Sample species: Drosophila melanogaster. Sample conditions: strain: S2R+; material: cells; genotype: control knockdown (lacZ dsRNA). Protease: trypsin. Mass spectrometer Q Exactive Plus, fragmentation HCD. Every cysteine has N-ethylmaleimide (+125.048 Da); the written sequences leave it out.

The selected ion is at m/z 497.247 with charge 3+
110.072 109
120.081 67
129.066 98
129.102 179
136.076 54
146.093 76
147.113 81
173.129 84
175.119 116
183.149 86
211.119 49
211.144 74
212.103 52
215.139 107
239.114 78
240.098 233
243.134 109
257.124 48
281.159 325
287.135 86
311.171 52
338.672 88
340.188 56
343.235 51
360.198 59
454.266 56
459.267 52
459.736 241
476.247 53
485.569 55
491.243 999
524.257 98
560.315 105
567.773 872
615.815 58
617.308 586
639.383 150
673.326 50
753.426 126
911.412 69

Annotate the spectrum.
175.119: y1 +R, 281.159: y4^2 +ERT, 338.672: y5^2 +D, 459.736: y7^2 +LE, 524.257: y8^2 +E, 567.773: y9^2 +S, 617.308: y10^2 +V, 257.124: b2 +QQ, 239.114: b2-H2O, 240.098: b2-NH3, 911.412: b8-H2O, 491.243: prec-H2O^3, 215.139: internal EL-CO, 243.134: internal EL

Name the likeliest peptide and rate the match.
1. QQVSELEDERTR [high]